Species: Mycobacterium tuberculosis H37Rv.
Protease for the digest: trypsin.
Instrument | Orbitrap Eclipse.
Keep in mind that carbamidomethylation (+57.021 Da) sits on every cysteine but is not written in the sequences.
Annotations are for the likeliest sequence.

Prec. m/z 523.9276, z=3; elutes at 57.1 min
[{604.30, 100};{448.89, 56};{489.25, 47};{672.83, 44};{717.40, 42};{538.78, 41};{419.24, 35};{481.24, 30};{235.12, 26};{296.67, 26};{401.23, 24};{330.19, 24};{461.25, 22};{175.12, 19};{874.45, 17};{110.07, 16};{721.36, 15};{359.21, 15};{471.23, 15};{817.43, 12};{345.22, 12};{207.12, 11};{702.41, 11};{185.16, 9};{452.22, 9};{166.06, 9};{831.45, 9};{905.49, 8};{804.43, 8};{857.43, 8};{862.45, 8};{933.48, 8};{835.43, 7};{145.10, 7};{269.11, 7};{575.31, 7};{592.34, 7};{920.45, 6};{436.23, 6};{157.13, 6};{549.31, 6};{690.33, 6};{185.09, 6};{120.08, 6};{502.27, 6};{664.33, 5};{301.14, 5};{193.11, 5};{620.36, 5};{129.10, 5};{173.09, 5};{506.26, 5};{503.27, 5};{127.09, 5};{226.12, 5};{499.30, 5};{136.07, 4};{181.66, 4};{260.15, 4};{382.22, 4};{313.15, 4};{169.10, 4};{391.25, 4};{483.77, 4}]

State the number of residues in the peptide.
14 residues long.

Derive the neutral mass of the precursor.
Taking the proton mass 1.00728 off the m/z and then multiplying by 3 gives 1568.761 Da.

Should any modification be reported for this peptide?
No, there is none to report.

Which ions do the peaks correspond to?
- 110.07: immonium H
- 120.08: immonium F
- 175.12: y1
- 226.12: b3
- 296.67: y4²⁺
- 448.89: y11³⁺
- 481.24: y12³⁺
- 503.27: y8²⁺
- 538.78: y9²⁺
- 575.31: y4-NH3
- 592.34: y4
- 604.30: y10²⁺
- 664.33: y11-NH3²⁺
- 672.83: y11²⁺
- 690.33: y5-NH3
- 721.36: y12²⁺

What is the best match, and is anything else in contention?
GAPHMAANLDFNRR
Assignment confidence: high, 99%
Other contenders: nothing close